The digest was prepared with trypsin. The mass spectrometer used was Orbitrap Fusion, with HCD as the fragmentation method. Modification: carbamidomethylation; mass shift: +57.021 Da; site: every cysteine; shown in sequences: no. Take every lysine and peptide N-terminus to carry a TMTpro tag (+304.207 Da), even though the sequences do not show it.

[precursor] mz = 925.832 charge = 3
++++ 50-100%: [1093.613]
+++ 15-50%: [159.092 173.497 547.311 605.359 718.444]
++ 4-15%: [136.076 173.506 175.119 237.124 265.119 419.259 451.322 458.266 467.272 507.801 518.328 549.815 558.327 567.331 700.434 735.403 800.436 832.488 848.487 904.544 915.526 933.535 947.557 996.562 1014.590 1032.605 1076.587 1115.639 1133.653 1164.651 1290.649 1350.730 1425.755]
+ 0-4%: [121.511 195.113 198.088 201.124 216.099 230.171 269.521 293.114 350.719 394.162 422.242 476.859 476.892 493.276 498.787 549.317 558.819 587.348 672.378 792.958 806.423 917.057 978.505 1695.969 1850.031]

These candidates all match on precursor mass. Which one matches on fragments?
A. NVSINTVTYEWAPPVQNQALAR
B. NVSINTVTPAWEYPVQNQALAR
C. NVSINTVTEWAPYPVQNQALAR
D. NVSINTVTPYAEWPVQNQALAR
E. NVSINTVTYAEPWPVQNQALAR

NVSINTVTYEWAPPVQNQALAR, listed as A.

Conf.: 99%
Peak annotations:
| m/z | ion |
|---|---|
| 175.12 | y1 |
| 672.38 | y6 |
| 800.44 | y7 |
| 996.56 | y9 |
| 498.79 | y9 2+ |
| 1093.61 | y10 |
| 547.31 | y10 2+ |
| 1164.65 | y11 |
| 1350.73 | y12 |
| 419.26 | b1 |
| 518.33 | b2 |
| 605.36 | b3 |
| 718.44 | b4 |
| 832.49 | b5 |
| 933.54 | b6 |
| 1032.61 | b7 |
| 1133.65 | b8 |
| 1425.76 | b10 |
| 1076.59 | y10-NH3 |
| 587.35 | b3-H2O |
| 700.43 | b4-H2O |
| 915.53 | b6-H2O |
| 1014.59 | b7-H2O |
| 1115.64 | b8-H2O |
| 195.11 | int PP |
| 198.09 | int NT-H2O |
| 201.12 | int SI |
| 216.10 | int NT |
| 237.12 | int TY-CO |
| 265.12 | int TY |
| 293.11 | int YE |
| 394.16 | int TYE |
| 422.24 | int PPVQ |
| 136.08 | immonium Y |
| 159.09 | immonium W |